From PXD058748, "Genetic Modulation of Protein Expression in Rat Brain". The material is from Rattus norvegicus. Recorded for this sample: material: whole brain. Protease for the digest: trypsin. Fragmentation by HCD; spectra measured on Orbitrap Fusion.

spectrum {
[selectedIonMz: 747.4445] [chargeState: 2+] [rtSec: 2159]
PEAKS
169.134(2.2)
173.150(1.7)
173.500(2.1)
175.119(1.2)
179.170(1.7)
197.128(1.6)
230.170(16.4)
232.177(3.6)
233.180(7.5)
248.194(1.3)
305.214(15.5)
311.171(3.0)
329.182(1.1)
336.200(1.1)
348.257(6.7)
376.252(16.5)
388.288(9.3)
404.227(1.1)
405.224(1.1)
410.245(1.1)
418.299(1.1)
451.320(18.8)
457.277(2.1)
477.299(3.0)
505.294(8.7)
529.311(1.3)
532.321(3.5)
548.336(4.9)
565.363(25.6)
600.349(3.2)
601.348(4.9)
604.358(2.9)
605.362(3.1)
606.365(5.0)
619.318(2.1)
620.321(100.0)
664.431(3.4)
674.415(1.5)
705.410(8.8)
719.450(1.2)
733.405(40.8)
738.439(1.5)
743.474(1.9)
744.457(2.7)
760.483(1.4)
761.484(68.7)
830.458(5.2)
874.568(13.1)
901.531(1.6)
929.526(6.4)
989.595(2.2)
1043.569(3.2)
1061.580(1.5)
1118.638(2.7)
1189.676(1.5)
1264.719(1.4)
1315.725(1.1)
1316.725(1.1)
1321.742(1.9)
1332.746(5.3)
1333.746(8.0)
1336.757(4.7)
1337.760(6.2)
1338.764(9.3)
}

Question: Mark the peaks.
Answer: 169.13 PV-CO internal | 197.13 PV internal | 305.21 whole tag | 311.17 PVN internal | 348.26 a1+ | 376.25 b1+ | 451.32 y1+ | 477.30 a2+ | 505.29 b2+ | 548.34 y2-NH3+ | 565.36 y2+ | 620.32 b3+ | 664.43 y3+ | 705.41 a4+ | 733.41 b4+ | 738.44 p-H2O++ | 743.47 y4-H2O+ | 744.46 y4-NH3+ | 761.48 y4+ | 830.46 b5+ | 874.57 y5+ | 901.53 a6+ | 929.53 b6+ | 989.60 y6+ | 1043.57 b7+ | 1118.64 y7+

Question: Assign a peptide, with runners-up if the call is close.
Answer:
  (tmtpro)-AEDIPVNK(tmtpro) (prob. 0.99)

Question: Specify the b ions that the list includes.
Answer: b1, b2, b3, b4, b5, b6 and b7.

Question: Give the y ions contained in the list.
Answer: y1, y2, y3, y4, y5, y6 and y7.